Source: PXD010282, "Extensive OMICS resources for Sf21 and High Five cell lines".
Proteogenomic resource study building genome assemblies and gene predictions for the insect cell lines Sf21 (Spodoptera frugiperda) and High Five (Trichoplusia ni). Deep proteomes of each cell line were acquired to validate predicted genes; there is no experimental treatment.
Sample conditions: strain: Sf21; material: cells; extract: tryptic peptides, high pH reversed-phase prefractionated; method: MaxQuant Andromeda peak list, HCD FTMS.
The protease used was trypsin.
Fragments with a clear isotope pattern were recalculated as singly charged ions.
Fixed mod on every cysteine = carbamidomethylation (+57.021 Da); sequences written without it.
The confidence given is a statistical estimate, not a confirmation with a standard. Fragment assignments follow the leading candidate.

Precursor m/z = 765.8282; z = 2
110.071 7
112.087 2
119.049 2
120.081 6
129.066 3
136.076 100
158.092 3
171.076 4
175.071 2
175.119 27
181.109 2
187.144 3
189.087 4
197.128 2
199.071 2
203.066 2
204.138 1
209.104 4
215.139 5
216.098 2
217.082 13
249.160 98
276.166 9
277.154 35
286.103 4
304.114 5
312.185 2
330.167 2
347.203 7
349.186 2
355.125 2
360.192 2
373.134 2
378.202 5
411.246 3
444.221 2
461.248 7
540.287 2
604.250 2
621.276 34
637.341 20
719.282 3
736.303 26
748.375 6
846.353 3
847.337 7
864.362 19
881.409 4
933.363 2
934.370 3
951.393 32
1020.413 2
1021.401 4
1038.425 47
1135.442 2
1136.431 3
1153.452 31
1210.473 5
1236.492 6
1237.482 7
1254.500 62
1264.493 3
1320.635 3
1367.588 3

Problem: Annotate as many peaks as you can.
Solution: 112.087: immonium R-NH3, 136.076: immonium Y, 158.092: y1-NH3, 175.071: internal SS, 175.119: y1, 187.144: internal LT-CO, 189.087: internal TD-CO, 197.128: internal LT-H2O, 199.071: internal TD-H2O, 203.066: internal DS, 215.139: internal LT, 216.098: internal SQ, 217.082: internal TD, 249.160: a2, 276.166: y2, 277.154: b2, 286.103: internal TDS-H2O, 304.114: internal TDS, 330.167: internal LTD, 347.203: y3, 360.192: b3-H2O, 378.202: b3, 444.221: y4-NH3, 461.248: y4, 604.250: y5-NH3, 621.276: y5, 719.282: y6-NH3, 736.303: y6, 846.353: y7-H2O, 847.337: y7-NH3, 864.362: y7, 934.370: y8-NH3, 951.393: y8, 1020.413: y9-H2O, 1021.401: y9-NH3, 1038.425: y9, 1135.442: y10-H2O, 1136.431: y10-NH3, 1153.452: y10, 1236.492: y11-H2O, 1237.482: b11-H2O, 1254.500: y11, 1367.588: y12

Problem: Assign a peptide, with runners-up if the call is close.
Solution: YLTDSSQDCNATR, near certain

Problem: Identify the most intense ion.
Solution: You are looking at immonium Y at m/z 136.076, which corresponds to the immonium ion of tyrosine.

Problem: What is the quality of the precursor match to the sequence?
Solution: The calculated m/z is 765.8281, so the error is +0.1 ppm.

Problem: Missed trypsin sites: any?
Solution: Missed sites: 0.